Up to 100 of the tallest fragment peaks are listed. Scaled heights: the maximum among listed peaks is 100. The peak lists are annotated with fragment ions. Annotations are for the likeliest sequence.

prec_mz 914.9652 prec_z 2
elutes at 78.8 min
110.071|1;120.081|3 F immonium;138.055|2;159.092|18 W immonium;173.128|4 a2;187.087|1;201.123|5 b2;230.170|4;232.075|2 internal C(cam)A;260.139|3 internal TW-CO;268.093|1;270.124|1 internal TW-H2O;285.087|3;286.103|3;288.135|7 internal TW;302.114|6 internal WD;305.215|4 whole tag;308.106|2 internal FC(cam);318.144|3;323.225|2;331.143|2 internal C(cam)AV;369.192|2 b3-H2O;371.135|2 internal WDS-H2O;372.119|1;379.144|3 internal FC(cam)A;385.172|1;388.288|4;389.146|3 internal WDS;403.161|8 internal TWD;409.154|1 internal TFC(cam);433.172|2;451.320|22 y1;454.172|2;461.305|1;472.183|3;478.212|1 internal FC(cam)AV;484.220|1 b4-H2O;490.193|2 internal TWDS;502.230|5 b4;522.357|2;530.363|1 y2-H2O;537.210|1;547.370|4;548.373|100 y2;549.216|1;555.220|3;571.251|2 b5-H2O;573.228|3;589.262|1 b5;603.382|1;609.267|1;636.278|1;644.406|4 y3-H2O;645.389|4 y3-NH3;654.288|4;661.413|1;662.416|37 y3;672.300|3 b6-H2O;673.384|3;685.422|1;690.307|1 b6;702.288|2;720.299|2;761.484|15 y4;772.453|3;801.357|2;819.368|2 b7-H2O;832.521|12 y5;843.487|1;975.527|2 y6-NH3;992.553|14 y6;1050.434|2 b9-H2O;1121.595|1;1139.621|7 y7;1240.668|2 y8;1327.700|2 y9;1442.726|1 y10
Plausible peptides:
#1 VTWDSTFC(cam)AVNPK(tmtpro) - 99%
Monoisotopic mass: 1827.9150 Da
Mass error: +0.5 ppm
Cleavages seen: 11 of 12
Measured neutral mass: 1827.916 Da
Order taken from the database: V1-T2

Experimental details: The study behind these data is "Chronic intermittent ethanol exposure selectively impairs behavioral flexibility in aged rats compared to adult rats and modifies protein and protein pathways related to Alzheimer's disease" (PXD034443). Sample from Rattus norvegicus. Experimental condition: material: hippocampus; time: young adult (8 weeks old at start); tmt mix: ethanol gavage and water gavage rats; fraction: 1. Proteins were cut into peptides with trypsin. Tandem mass spectra were obtained on Q Exactive HF.